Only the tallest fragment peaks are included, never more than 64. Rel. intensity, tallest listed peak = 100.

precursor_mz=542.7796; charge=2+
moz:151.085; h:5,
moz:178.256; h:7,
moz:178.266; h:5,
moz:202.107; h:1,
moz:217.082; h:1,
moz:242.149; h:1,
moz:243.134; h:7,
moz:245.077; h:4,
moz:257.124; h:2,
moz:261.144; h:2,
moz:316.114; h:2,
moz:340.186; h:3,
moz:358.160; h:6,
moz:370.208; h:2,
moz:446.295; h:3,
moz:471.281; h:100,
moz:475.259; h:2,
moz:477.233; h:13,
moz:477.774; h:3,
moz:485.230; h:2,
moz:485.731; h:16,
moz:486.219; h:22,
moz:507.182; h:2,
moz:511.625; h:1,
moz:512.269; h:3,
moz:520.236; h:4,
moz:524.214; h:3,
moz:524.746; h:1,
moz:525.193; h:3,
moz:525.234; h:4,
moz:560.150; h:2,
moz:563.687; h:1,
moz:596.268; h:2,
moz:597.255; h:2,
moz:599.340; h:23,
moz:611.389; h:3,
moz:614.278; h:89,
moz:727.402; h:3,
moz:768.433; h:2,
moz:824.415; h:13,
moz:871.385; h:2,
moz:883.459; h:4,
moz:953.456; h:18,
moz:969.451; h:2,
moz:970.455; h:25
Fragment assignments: 261.144 y(2) +EL, 471.281 y(4) +PL, 599.340 y(5) +Q, 727.402 y(6) +Q, 245.077 b(2) +DE, 358.160 b(3) +L, 486.219 b(4) +Q, 614.278 b(5) +Q, 824.415 b(7) +PL, 953.456 b(8) +E, 243.134 y(2)-H2O, 596.268 b(5)-H2O, 597.255 b(5)-NH3, 217.082 a(2), 242.149 internal LQ, 257.124 internal QQ, 340.186 internal PLE, 370.208 internal LQQ
Peptide: DELQQPLEL - near certain
PTMs: none
Formula: C47H77N11O18
Matched intensity: 71%
Bonds covered: 6 of 8
Protein: Signal transducer and activator of transcription 2 (STAT2, P52630)
Measured neutral mass: 1083.545 Da
Order not shown by the fragments: D1-E2, P6-L7

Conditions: Sample: Homo sapiens. No digest: the peptides were measured without adding a protease. Tandem mass spectra were obtained on Orbitrap Fusion Lumos by means of CID fragmentation.